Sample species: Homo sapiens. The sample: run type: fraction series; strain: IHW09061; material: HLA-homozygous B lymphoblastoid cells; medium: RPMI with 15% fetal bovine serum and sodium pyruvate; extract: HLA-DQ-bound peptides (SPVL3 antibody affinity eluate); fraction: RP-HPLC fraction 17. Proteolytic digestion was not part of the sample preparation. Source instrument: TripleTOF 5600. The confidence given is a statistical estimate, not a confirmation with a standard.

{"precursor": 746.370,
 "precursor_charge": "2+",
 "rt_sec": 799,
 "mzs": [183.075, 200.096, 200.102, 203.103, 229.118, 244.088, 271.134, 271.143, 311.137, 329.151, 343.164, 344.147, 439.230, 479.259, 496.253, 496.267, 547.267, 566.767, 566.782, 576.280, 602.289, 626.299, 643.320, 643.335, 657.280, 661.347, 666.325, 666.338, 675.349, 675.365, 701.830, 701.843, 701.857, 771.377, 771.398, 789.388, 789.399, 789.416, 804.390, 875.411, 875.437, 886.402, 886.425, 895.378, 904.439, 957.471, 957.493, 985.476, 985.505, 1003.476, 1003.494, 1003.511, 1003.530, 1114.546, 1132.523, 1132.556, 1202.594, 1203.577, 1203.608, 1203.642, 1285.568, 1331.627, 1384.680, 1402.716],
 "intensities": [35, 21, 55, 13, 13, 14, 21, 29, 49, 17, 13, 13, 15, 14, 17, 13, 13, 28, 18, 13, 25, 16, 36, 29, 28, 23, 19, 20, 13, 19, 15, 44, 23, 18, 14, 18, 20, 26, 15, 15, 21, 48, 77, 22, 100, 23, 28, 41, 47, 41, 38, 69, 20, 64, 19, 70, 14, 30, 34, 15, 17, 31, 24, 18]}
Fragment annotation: 329.151: b3 +EAQ, 661.347: b6 +KGF, 789.388: b7 +Q, 904.439: b8 +D, 1003.476: b9 +V, 1132.523: b10 +E, 566.767: b10++, 1203.577: b11 +A, 602.289: b11++, 1331.627: b12 +Q, 666.325: b12++, 701.830: b13++ +A, 271.143: y3-H2O, 343.164: y4-NH3, 183.075: b2-H2O, 311.137: b3-H2O, 439.230: b4-H2O, 496.253: b5-H2O, 643.320: b6-H2O, 771.377: b7-H2O, 886.402: b8-H2O, 985.476: b9-H2O, 1114.546: b10-H2O, 1384.680: b13-H2O, 200.102: int AQ, 229.118: int VE, 344.147: int DVE
Candidate peptides:
1. EAQKGFQDVEAQAA (prob. 0.99)
Mods: none
Monoisotopic mass: 1490.7001 Da
Matched intensity: 47%
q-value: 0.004
Organism: Homo sapiens
Neutral mass: 1490.725 Da
Order taken from the database: E1-Q3, K4-F6